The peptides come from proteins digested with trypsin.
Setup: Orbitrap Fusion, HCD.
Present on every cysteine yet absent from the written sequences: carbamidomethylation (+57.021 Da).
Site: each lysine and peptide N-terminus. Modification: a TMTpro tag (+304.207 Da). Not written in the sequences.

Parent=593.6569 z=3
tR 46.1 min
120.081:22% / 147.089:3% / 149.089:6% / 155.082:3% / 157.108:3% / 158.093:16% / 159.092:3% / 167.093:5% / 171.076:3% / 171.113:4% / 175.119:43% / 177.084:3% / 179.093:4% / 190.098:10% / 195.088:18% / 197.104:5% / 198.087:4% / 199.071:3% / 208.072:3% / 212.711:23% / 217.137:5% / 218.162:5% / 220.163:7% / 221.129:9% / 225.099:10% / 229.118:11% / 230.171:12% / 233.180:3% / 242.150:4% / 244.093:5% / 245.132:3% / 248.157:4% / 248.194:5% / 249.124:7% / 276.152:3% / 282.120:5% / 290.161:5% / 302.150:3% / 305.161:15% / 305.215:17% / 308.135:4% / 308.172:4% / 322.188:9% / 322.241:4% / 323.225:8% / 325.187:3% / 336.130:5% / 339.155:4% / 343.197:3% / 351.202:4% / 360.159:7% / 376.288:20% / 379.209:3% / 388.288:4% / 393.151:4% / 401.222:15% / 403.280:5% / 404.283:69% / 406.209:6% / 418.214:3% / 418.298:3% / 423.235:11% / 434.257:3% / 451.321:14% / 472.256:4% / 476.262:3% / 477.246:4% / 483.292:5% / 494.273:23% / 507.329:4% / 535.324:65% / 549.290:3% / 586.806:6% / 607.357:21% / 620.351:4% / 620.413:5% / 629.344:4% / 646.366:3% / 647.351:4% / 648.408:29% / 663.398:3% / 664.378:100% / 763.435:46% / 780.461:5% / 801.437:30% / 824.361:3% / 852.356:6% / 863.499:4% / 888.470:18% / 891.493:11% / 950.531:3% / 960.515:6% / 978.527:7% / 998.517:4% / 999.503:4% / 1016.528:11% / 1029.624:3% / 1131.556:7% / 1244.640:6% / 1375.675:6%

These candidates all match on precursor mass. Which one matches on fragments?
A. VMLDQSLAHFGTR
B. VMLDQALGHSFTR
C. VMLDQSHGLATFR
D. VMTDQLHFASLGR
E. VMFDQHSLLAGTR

C.

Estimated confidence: 99%
Peak identities: 120.08 is imm. F; 157.11 is y1-H2O; 158.09 is y1-NH3; 167.09 is internal HG-CO; 171.11 is internal GL; 175.12 is y1; 195.09 is internal HG; 197.10 is internal SH-CO; 217.14 is internal ML-CO; 221.13 is internal TF-CO; 225.10 is internal SH; 229.12 is internal LD; 242.15 is internal GLA; 244.09 is internal DQ; 245.13 is internal ML; 249.12 is internal TF; 282.12 is internal SHG; 305.16 is y2-NH3; 305.22 is cleaved tag; 308.17 is internal HGL; 322.19 is y2; 343.20 is internal GLAT; 360.16 is internal MLD; 376.29 is a1; 379.21 is internal HGLA; 401.22 is y7++; 404.28 is b1; 406.21 is y3-NH3; 423.24 is y3; 476.26 is y4-H2O; 477.25 is y4-NH3; 494.27 is y4; 507.33 is a2; 535.32 is b2; 549.29 is b7-H2O++; 586.81 is b8++; 607.36 is y5; 620.41 is a3; 646.37 is y6-H2O; 647.35 is y6-NH3; 648.41 is b3; 664.38 is y6; 763.44 is b4; 801.44 is y7; 863.50 is a5; 888.47 is y8; 891.49 is b5; 950.53 is a6; 960.52 is b6-H2O; 978.53 is b6; 998.52 is y9-H2O; 999.50 is y9-NH3; 1016.53 is y9; 1131.56 is y10; 1244.64 is y11; 1375.68 is y12